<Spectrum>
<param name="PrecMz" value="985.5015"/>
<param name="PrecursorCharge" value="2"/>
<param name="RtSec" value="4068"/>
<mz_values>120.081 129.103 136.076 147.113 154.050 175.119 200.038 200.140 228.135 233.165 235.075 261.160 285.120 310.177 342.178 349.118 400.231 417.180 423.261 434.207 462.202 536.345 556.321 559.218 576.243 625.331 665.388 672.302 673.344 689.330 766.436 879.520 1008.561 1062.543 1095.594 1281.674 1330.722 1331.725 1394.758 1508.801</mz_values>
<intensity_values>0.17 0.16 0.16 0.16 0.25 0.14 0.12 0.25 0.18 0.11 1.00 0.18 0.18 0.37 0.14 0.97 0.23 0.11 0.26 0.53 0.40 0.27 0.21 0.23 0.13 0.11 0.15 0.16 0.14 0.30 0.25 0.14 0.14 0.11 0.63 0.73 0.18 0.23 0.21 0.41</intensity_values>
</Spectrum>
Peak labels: y1+ +K = 147.113 | y2+ +Y = 310.177 | y3+ +L = 423.261 | y4+ +L = 536.345 | y5+ +E = 665.388 | y6+ +T = 766.436 | y7+ +I = 879.520 | y8+ +E = 1008.561 | y9+ +S = 1095.594 | y10+ +W = 1281.674 | y11+ +L = 1394.758 | y12+ +N = 1508.801 | b2+ +SM[Oxidation] = 235.075 | b3+ +N = 349.118 | b4+ +I = 462.202 | b5+ +N = 576.243 | b6+ +L = 689.330 | y1-H2O+ = 129.103 | b3-CH4SO+ = 285.120 | b5-NH3+ = 559.218 | b6-CH4SO+ = 625.331 | b6-NH3+ = 672.302 | a4+ = 434.207 | internal-NI-CO = 200.140 | internal-NI = 228.135 | internal-NIN = 342.178 | immonium Y = 136.076
Interpretation: SM[Oxidation]NINLWSEITELLYK, high
Modifications: oxidation on M2; Molecular formula: C89H140N20O28S; Calculated mass: 1968.9867 Da; Precursor mass error: +0.9 ppm; Explained intensity: 80%; Backbone bonds with an ion: 14 of 15; Protein's organism: Homo sapiens; Neutral mass: 1968.988 Da; Residues the ladder does not order: S1-M2

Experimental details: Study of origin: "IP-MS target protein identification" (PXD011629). Antibody cross-linked to CNBr-activated Sepharose 4B, pull-down from membrane or nuclear extracts; target band excised from Coomassie-stained SDS-PAGE, in-gel digested; LC-MS/MS on Q Exactive or LTQ Orbitrap Velos. Experimental condition: material: SDS-PAGE gel band of immunoprecipitate; treatment: immunoprecipitation with monoclonal antibody; extract: antibody pull-down, in-gel digest. Digested with trypsin. Which fragmentation method? HCD.